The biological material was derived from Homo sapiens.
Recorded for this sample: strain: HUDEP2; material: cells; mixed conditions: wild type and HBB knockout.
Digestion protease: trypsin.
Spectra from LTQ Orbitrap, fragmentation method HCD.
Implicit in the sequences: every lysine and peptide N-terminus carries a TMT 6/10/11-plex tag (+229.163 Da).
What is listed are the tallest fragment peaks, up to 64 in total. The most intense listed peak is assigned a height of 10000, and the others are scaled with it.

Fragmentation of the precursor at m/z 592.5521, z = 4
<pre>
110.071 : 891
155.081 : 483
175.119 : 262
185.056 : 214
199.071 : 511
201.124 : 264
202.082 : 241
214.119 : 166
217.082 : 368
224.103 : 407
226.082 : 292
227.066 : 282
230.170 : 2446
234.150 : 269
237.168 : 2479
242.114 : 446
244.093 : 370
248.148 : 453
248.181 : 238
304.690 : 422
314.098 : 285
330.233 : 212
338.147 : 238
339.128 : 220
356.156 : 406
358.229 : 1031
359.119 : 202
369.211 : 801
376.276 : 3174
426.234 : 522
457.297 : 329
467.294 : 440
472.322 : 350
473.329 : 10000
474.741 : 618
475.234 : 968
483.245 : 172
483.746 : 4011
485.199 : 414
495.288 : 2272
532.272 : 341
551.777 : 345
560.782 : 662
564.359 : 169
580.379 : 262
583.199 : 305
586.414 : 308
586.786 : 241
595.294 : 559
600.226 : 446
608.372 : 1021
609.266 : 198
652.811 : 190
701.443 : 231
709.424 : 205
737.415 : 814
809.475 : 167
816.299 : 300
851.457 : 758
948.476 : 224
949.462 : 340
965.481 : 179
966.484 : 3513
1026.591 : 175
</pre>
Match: QHLENDPGSNEDTDIPK
Est. probability: 0.99
Lower-ranked matches: n/a
Formula: C94[13C]8H161N25[15N]2O37
Precursor mass error: +1.6 ppm
Intensity explained: 90%
Bonds covered: 12 of 16
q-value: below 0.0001
Protein match: Thioredoxin-like protein 1 (TXNL1, O43396)
Position in protein: 105-121
Organism: Homo sapiens
Order not fixed by the main ion series: S9-T13
Peak identities:
<pre>
110.071 : 891 Imm-H
155.081 : 483 int. PG
175.119 : 262 n/a
185.056 : 214 n/a
199.071 : 511 int. DT-H2O
201.124 : 264 n/a
202.082 : 241 int. SN
214.119 : 166 n/a
217.082 : 368 int. DT
224.103 : 407 int. PGS-H2O
226.082 : 292 int. EN-H2O
227.066 : 282 n/a
230.170 : 2446 tag ion
234.150 : 269 n/a
237.168 : 2479 y2^2
242.114 : 446 int. PGS
244.093 : 370 int. EN
248.148 : 453 b2^2
248.181 : 238 n/a
304.690 : 422 b3^2
314.098 : 285 n/a
330.233 : 212 a1
338.147 : 238 n/a
339.128 : 220 n/a
356.156 : 406 int. PGSN
358.229 : 1031 b1
359.119 : 202 int. END
369.211 : 801 b4^2
376.276 : 3174 y1
426.234 : 522 b5^2
457.297 : 329 n/a
467.294 : 440 a2
472.322 : 350 n/a
473.329 : 10000 y2
474.741 : 618 b6-H2O^2
475.234 : 968 b6-NH3^2
483.245 : 172 n/a
483.746 : 4011 b6^2
485.199 : 414 int. PGSNE
495.288 : 2272 b2
532.272 : 341 b7^2
551.777 : 345 b8-H2O^2
560.782 : 662 b8^2
564.359 : 169 n/a
580.379 : 262 a3
583.199 : 305 n/a
586.414 : 308 y3
586.786 : 241 n/a
595.294 : 559 b9-H2O^2
600.226 : 446 int. PGSNED
608.372 : 1021 b3
609.266 : 198 n/a
652.811 : 190 b10-NH3^2
701.443 : 231 y4
709.424 : 205 a4
737.415 : 814 b4
809.475 : 167 n/a
816.299 : 300 n/a
851.457 : 758 b5
948.476 : 224 b6-H2O
949.462 : 340 b6-NH3
965.481 : 179 n/a
966.484 : 3513 b6
1026.591 : 175 n/a
</pre>